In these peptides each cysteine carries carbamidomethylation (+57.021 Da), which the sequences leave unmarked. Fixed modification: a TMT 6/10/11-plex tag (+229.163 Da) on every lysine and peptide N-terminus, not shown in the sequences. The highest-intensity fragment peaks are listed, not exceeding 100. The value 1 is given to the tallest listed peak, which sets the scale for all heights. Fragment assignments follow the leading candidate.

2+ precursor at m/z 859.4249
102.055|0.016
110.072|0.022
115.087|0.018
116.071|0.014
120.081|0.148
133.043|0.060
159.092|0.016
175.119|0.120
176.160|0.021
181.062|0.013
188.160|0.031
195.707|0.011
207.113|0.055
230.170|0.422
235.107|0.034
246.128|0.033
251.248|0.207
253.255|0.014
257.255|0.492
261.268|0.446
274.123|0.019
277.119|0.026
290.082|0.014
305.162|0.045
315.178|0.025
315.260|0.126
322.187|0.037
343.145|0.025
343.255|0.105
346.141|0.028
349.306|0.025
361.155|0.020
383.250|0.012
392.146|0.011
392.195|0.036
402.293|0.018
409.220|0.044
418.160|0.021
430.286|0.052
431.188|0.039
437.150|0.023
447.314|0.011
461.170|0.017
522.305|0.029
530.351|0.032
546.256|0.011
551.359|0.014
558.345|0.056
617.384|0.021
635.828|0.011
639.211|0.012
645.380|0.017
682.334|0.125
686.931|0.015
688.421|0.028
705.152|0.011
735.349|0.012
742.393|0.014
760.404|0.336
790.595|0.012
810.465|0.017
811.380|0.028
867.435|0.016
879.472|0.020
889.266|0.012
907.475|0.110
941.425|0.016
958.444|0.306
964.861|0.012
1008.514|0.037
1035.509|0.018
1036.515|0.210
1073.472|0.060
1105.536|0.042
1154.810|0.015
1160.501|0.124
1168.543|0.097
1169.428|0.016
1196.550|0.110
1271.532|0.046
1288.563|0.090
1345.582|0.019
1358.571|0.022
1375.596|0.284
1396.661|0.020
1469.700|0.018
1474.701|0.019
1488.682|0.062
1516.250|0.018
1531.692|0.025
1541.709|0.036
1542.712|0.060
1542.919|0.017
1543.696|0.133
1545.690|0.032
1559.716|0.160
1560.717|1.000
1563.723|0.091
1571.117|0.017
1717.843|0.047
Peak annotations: y1 175.119, y2 322.187, y3 409.220, y4 522.305, y5 682.334, y6 811.380, y7 958.444, y8 1073.472, y9 1160.501, y10 1288.563, y11 1375.596, b1 343.255, b2 430.286, b3 558.345, b4 645.380, b5 760.404, b6 907.475, b7 1036.515, b8 1196.550, b10 1396.661, y2-NH3 305.162, y3-NH3 392.195, y7-NH3 941.425, y10-NH3 1271.532, y11-NH3 1358.571, b5-H2O 742.393, a1 315.260, a2 402.293, a3 530.351, a4 617.384, a6 879.472, a7 1008.514, p 1717.843, int. CIS-H2O 343.145, int. CIS 361.155, int. DFE 392.146, int. SQSD 418.160, int. FEC 437.150, imm E 102.055, imm F 120.081, imm C(cam) 133.043, intact tag 230.170
Assignment: LSQSDFECISFR
ID confidence: firm
Modified residues: only the fixed ones
Theoretical neutral mass: 1716.8344 Da
Backbone bonds with an ion: 11 of 11
Protein's organism: Mytilus galloprovincialis
Precursor neutral mass: 1716.835 Da
Order not shown by the fragments: none

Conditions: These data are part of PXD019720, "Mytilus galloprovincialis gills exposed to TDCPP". This one is from Mytilus galloprovincialis. Sample conditions: run type: fraction series; material: gills; mixed conditions: control, solvent control (acetone) and TDCPP 10 µg/L at 7 and 28 days; extract: high pH reversed-phase peptide fraction; fraction: fraction 5. The sample was digested using trypsin. Instrument: LTQ Orbitrap Elite.